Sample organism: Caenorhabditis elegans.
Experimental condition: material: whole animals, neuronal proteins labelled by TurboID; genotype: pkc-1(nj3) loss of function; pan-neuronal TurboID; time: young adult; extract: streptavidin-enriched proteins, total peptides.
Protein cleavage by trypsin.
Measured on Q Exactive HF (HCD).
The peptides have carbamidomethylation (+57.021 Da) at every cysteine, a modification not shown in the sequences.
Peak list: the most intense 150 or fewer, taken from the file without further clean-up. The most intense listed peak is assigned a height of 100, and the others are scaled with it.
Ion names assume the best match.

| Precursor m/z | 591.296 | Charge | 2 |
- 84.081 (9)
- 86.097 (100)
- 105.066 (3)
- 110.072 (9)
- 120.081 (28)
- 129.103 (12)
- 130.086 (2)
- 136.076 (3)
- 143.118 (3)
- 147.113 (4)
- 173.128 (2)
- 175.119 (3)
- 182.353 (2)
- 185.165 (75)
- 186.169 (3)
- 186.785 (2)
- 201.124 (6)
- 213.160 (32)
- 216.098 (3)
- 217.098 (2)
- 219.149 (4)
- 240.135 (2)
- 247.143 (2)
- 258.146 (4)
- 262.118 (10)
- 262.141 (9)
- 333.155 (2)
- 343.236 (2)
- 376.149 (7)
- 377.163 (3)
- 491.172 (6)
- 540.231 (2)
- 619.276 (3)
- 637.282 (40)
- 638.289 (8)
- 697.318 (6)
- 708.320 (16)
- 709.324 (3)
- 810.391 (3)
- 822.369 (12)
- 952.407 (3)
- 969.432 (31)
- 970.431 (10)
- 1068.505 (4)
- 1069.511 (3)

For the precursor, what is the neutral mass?
1180.577 Da, from (m/z − 1.00728) × 2.

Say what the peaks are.
147.11 = y1+ +K | 262.14 = y2+ +D | 377.16 = y3+ +D | 540.23 = y4+ +Y | 637.28 = y5+ +P | 708.32 = y6+ +A | 822.37 = y7+ +N | 969.43 = y8+ +F | 1068.51 = y9+ +V | 213.16 = b2+ +IV | 129.10 = y1-H2O+ | 130.09 = y1-NH3+ | 619.28 = y5-H2O+ | 952.41 = y8-NH3+ | 185.17 = a2+ | 219.15 = internal-VF-CO | 247.14 = internal-VF | 262.12 = internal-FN | 333.16 = internal-FNA | 376.15 = internal-PYD | 84.08 = immonium K-NH3 | 86.10 = immonium L/I | 120.08 = immonium F | 136.08 = immonium Y | 186.17 = a2+ M+1 | 638.29 = y5+ M+1 | 709.32 = y6+ M+1 | 970.43 = y8+ M+1 | 1069.51 = y9+ M+1

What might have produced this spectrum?
IVFNAPYDDK - very high

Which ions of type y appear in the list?
y1, y2, y3, y4, y5, y6, y7, y8 and y9.

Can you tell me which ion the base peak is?
m/z: 86.097 | Ion: immonium L/I | Description: the immonium ion of leucine or isoleucine

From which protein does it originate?
Major sperm protein 32 (msp-32, P53018), residues 81 to 90 (shared; other genes: 13).